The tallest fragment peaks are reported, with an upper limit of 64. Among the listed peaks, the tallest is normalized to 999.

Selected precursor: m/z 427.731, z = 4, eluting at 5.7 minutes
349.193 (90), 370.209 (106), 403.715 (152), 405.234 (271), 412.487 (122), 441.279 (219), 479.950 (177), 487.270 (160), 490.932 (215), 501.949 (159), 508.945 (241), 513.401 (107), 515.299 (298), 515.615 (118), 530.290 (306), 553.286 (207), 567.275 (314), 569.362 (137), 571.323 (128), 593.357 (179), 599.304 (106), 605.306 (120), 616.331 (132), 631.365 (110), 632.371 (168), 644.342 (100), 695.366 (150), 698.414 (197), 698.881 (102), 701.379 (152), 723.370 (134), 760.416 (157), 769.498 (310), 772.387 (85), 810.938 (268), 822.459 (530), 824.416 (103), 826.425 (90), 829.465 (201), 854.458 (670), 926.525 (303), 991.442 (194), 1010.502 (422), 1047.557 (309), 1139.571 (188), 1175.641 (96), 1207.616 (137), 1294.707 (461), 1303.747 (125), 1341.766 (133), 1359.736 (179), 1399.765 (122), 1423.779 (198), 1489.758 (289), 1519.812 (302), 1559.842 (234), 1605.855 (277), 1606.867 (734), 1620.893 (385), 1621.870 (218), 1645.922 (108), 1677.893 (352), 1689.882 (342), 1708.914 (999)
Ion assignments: y3+ at 349.19, y7-H2O++ at 403.72, b4+ at 441.28, b14+++ at 530.29, y5+ at 567.28, b5+ at 569.36, b10++ at 571.32, y6-CH4SO+ at 631.37, y6+ at 695.37, b6+ at 698.41, y7-CH4SO+ at 760.42, y14++ at 810.94, y7+ at 824.42, prec++ at 854.46, y9+ at 1010.50, y10+ at 1139.57, b12+ at 1359.74, y14+ at 1620.89, y14+ M+1 at 1621.87
Likeliest peptide: SPKKKESVEKAM[+15.9949]KTT
ID confidence: confident
Lower-ranked matches: none in contention
Modifications: oxidation on M12; Calculated mass: 1706.9237 Da; Measured neutral mass: 1706.895 Da

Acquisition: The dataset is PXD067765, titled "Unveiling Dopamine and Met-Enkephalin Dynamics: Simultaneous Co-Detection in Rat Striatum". This one is from Rattus norvegicus. Conditions of this sample: material: striatal slice releasate; extract: C18 microbead capture. Prep note: protease digestion skipped. Source instrument: timsTOF Pro 2.